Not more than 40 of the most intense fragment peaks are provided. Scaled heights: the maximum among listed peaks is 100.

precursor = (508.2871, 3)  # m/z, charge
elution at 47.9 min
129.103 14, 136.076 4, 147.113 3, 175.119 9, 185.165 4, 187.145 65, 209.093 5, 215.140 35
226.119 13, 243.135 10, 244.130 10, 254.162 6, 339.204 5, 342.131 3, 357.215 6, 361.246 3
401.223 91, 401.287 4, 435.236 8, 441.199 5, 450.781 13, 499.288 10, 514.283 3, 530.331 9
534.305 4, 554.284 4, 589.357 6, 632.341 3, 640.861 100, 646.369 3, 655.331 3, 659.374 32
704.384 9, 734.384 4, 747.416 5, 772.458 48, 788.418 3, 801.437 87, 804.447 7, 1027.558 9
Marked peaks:
| m/z | ion |
|---|---|
| 175.119 | y1 +R |
| 435.236 | y3 +PY |
| 534.305 | y4 +V |
| 734.384 | y6 +AE |
| 1027.558 | y9 +PPV |
| 514.283 | y9 2+ |
| 640.861 | y11 2+ +PR |
| 243.135 | b2 +LE |
| 632.341 | y11-NH3 2+ |
| 215.140 | a2 |
| 136.076 | imm(Y) |
Assignment: LEPRPPVAEVPYR
How sure: almost certain
Lower-ranked matches: -
Modifications: none
Theoretical neutral mass: 1521.8304 Da
Precursor mass error: +6.0 ppm
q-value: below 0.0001
Neutral mass: 1521.839 Da

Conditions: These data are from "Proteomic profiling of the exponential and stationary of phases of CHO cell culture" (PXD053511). This sample is of Cricetulus griseus origin. Experimental condition: strain: CHO-K1GS (non-antibody producing); material: cell pellet; medium: CD FortiCHO with 4 mM L-glutamine; treatment: cycloheximide before harvest; dose: 100 µg/ml for 5 min; time: 96 h (exponential phase). Digestion of the proteins employed trypsin. MS2 spectra: HCD, acquired on Orbitrap Eclipse.